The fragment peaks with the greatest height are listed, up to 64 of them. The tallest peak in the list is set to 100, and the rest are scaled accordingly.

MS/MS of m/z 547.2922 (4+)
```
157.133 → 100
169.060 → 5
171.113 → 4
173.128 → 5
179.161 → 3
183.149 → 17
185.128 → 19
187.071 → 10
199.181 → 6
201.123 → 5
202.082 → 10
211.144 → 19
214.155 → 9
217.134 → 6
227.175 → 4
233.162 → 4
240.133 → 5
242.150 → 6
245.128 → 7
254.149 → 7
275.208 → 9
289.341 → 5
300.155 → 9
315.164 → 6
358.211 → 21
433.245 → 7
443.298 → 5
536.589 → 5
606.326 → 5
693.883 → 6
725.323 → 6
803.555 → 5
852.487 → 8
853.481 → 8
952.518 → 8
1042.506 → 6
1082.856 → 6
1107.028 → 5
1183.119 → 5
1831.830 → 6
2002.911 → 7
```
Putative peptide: AIEGLLSNLDAHSAYLNEKK
How sure: about even
Measured neutral mass: 2185.140 Da
Annotated peaks:
```
157.133 → 100 "a2"
169.060 → 5 "none"
171.113 → 4 "none"
173.128 → 5 "none"
179.161 → 3 "none"
183.149 → 17 "none"
185.128 → 19 "b2"
187.071 → 10 "none"
199.181 → 6 "none"
201.123 → 5 "none"
202.082 → 10 "none"
211.144 → 19 "none"
214.155 → 9 "none"
217.134 → 6 "none"
227.175 → 4 "none"
233.162 → 4 "none"
240.133 → 5 "none"
242.150 → 6 "none"
245.128 → 7 "none"
254.149 → 7 "none"
275.208 → 9 "y2"
289.341 → 5 "none"
300.155 → 9 "int. IEG"
315.164 → 6 "int. LSN"
358.211 → 21 "none"
433.245 → 7 "y7(2+)"
443.298 → 5 "none"
536.589 → 5 "none"
606.326 → 5 "none"
693.883 → 6 "none"
725.323 → 6 "none"
803.555 → 5 "none"
852.487 → 8 "none"
853.481 → 8 "none"
952.518 → 8 "y8"
1042.506 → 6 "none"
1082.856 → 6 "none"
1107.028 → 5 "none"
1183.119 → 5 "none"
1831.830 → 6 "none"
2002.911 → 7 "none"
```

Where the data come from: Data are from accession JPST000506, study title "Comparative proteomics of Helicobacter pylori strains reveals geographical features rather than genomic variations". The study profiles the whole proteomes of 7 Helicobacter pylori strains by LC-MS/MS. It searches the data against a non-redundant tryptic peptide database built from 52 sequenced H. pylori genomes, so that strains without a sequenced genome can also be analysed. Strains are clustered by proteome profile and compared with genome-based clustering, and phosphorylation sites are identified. Conditions of this sample: organism: Helicobacter pylori. The peptides come from proteins digested with trypsin.